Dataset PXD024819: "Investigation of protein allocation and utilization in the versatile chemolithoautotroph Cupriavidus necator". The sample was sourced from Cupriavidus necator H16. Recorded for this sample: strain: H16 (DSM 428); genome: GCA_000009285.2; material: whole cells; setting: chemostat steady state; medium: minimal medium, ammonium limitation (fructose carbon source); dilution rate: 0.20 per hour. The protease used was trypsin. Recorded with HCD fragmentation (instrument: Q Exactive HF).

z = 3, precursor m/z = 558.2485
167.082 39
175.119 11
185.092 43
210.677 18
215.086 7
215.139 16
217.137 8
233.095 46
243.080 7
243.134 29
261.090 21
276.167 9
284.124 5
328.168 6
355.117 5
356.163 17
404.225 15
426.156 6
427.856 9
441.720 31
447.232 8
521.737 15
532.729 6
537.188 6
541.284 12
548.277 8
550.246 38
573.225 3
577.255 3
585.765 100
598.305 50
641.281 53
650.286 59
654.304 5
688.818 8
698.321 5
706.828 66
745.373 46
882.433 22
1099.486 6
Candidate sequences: {"EMLEAGC(+57.02)HFGHQTR": "99%"}
PTMs: carbamidomethylation on C7; Chemical formula: C69H105N23O22S2; Calculated monoisotopic mass: 1671.7246 Da; Share of listed intensity explained: 79%; Cleavages seen: 12 of 13; Protein: Small ribosomal subunit protein uS2 (rpsB, Q0KA16); Location: 7-20; Organism: Cupriavidus necator; Measured neutral mass: 1671.724 Da; Order not shown by the fragments: E1-M2
Peak identities: y1 175.119, y2 276.167, y3 404.225, y4 541.284, y5 598.305, y6 745.373, y7 882.433, y7^2+ 441.720, y8^2+ 521.737, y9 1099.486, y9^2+ 550.246, y10^2+ 585.765, y11^2+ 650.286, y12^2+ 706.828, b2 261.090, y10-NH3^2+ 577.255, y11-H2O^2+ 641.281, y12-NH3^2+ 698.321, b2-H2O 243.080, b3-H2O 356.163, a2 233.095, internal LE-CO 215.139, internal LE 243.134, internal GC(+57.02)H 355.117, internal AGC(+57.02)H 426.156